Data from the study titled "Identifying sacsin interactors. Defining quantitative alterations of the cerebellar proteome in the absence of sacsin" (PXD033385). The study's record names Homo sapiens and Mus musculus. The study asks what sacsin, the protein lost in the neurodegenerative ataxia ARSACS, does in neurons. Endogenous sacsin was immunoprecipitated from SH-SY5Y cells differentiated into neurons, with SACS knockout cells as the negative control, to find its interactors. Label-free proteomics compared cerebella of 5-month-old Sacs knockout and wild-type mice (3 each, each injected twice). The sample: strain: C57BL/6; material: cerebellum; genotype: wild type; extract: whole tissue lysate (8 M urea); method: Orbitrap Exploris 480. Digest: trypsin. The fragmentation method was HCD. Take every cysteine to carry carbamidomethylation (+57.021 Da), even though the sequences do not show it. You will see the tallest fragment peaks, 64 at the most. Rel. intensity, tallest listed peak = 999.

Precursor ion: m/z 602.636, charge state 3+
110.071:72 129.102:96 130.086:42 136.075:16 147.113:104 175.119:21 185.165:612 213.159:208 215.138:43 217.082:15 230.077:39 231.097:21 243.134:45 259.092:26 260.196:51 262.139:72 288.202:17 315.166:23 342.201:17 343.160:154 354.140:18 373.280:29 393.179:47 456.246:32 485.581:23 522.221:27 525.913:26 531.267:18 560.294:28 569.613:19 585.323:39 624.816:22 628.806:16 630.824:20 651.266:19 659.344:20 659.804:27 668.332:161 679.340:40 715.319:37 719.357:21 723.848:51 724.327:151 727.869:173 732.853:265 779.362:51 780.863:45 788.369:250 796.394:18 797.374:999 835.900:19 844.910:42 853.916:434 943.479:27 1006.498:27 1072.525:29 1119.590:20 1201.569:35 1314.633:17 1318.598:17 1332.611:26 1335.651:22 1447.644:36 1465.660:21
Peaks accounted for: 797.374 (y13^2), 185.165 (a2), 853.916 (y14^2), 732.853 (y12^2), 788.369 (y13-18^2), 213.159 (b2), 668.332 (y11^2), 147.113 (y1), 129.102 (y1-18), 262.139 (y2), 723.848 (y12-18^2), 779.362 (y6), 393.179 (y3), 243.134 (internal LE), 215.138 (internal LE-28), 844.910 (y14-18^2), 130.086 (y1-17), 560.294 (y9^2), 522.221 (y4), 1006.498 (y8), 259.092 (internal EE), 1335.651 (y11), 624.816 (y10^2), 231.097 (internal EE-28), 1119.590 (y9), 651.266 (y5), 569.613 (y14^3), 342.201 (b3), 217.082 (internal ES)
Sequence: VLEESELARKEEMDK
ID confidence: near certain, 99%
Modifications: none
Bonds covered: 13 of 14
Observed mass: 1804.886 Da
Order not fixed by the main ion series: A8-R9